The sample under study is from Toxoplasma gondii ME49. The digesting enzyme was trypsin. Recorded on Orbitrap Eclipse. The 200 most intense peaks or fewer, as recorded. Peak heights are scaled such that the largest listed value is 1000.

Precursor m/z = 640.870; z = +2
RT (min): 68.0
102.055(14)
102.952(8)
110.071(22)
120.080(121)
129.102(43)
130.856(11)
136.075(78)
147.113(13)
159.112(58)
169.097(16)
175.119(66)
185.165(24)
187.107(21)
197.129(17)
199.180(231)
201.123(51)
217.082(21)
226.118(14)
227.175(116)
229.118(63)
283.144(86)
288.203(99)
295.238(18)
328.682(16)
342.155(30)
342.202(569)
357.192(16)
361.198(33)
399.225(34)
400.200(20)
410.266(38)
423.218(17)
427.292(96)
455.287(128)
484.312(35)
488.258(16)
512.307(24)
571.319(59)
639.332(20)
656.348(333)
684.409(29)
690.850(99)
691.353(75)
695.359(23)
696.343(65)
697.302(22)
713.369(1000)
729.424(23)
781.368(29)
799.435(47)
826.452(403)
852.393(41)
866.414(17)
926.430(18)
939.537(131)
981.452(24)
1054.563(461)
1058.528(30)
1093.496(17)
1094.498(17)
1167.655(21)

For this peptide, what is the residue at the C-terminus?
R (arginine).

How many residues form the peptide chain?
Peptide length = 12 residues.

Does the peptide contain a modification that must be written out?
No, nothing to report.

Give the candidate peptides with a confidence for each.
IIDLLGPANAQR (99%)

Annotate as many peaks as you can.
PA internal at 169.097 | y_1 at 175.119 | a_2 at 199.180 | ID-CO internal at 201.123 | GPA internal at 226.118 | b_2 at 227.175 | ID internal at 229.118 | y_6++ at 328.682 | b_3 at 342.202 | y_7++ at 357.192 | DLLG internal at 399.225 | a_4 at 427.292 | b_4 at 455.287 | y_4 at 488.258 | y_6 at 656.348 | y_7-NH3 at 696.343 | y_7 at 713.369 | y_8 at 826.452 | y_9 at 939.537 | y_10 at 1054.563 | y_11 at 1167.655

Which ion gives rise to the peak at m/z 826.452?
m/z 826.452: y_8, the last 8 residues (LGPANAQR), charge 1+.

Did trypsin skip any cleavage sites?
It has none.